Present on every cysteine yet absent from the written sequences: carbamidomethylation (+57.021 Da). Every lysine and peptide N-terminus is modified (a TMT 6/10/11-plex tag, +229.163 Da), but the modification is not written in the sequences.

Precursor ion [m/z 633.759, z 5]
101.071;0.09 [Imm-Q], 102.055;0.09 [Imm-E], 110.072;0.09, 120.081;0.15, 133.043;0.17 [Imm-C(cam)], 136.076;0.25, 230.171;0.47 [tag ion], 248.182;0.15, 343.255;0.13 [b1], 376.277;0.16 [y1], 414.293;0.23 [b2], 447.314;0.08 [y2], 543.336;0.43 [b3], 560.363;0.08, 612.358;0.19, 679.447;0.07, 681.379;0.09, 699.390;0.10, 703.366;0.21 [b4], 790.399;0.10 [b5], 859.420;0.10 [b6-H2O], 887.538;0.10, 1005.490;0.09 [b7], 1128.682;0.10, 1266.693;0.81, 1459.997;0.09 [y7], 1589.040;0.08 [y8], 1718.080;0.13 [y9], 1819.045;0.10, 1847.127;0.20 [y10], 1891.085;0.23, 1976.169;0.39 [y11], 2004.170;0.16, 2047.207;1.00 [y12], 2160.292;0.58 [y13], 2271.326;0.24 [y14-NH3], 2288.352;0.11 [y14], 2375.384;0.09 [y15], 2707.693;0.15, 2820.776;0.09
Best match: IAECSSQLAEEEEKAKNLAK - 0.99
Elemental formula: C125[13C]16H238N30[15N]4O44S
Calculated monoisotopic mass: 3163.7570 Da
Share of listed intensity explained: 64%
Bond coverage: 15 of 19
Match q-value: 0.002
Neutral mass: 3163.759 Da

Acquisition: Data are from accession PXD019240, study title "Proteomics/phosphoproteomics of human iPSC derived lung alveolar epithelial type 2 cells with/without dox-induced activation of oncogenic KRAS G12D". Sample from Homo sapiens. Recorded for this sample: strain: iPSC line with NKX2-1 GFP and SFTPC tdTomato reporters; material: iPSC-derived alveolar epithelial type 2 cells; genotype: doxycycline-inducible KRAS G12D in AAVS1; extract: whole proteome; tmt mix: doxycycline vs vehicle. The digestion used trypsin. Instrument | Q Exactive HF-X. These are deconvoluted peaks, so an ion of higher charge, the precursor included, can appear at its 1+ m/z.